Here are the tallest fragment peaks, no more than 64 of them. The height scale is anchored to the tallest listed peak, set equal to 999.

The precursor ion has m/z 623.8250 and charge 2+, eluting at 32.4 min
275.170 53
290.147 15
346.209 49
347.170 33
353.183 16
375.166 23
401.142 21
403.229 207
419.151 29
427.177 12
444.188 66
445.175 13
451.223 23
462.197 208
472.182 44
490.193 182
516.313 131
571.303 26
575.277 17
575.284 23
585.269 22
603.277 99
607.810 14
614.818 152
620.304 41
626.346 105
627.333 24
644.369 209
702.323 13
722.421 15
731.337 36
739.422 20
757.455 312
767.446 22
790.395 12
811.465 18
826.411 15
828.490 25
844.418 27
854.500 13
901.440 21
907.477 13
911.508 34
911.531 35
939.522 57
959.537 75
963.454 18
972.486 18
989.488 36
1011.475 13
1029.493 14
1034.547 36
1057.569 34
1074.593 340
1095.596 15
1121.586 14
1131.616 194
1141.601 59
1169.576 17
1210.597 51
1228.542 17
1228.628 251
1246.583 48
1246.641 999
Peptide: DGYT[Dehydrated]ALQLGAGAK
Assignment confidence: fairly confident, 85%
Formula: C55H87N15O18
Monoisotopic mass: 1245.6354 Da
Mass error: +0.1 ppm
Explained intensity: 74%
Backbone bonds with an ion: 11 of 12
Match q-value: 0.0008
Precursor neutral mass: 1245.635 Da
Residues whose order the peaks leave open: A12-K13
Marked peaks:
275.170 53 y3
290.147 15 ?
346.209 49 y4
347.170 33 ?
353.183 16 ?
375.166 23 internal-GYT[Dehydrated]A
401.142 21 b4-H2O
403.229 207 y5
419.151 29 b4
427.177 12 ?
444.188 66 ?
445.175 13 ?
451.223 23 ?
462.197 208 a5
472.182 44 b5-H2O
490.193 182 b5
516.313 131 y6
571.303 26 ?
575.277 17 ?
575.284 23 a6
585.269 22 b6-H2O
603.277 99 b6
607.810 14 ?
614.818 152 prec-H2O^2+
620.304 41 ?
626.346 105 ?
627.333 24 ?
644.369 209 y7
702.323 13 ?
722.421 15 ?
731.337 36 b7
739.422 20 ?
757.455 312 y8
767.446 22 ?
790.395 12 ?
811.465 18 y9-NH3
826.411 15 b8-H2O
828.490 25 y9
844.418 27 b8
854.500 13 ?
901.440 21 b9
907.477 13 ?
911.508 34 ?
911.531 35 y10
939.522 57 ?
959.537 75 ?
963.454 18 ?
972.486 18 b10
989.488 36 ?
1011.475 13 b11-H2O
1029.493 14 b11
1034.547 36 ?
1057.569 34 y11-NH3
1074.593 340 y11
1095.596 15 ?
1121.586 14 ?
1131.616 194 y12
1141.601 59 ?
1169.576 17 ?
1210.597 51 ?
1228.542 17 ?
1228.628 251 ?
1246.583 48 ?
1246.641 999 prec

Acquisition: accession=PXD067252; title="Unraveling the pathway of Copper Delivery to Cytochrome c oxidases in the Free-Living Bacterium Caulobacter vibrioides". Source organism: Caulobacter vibrioides NA1000. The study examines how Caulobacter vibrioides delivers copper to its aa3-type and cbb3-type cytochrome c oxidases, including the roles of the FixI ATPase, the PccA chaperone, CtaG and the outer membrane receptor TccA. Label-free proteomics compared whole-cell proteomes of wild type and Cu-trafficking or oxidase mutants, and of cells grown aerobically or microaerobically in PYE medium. The sample: strain: NA1000; material: whole cells. The protease used was trypsin. Instrument of acquisition: timsTOF Pro.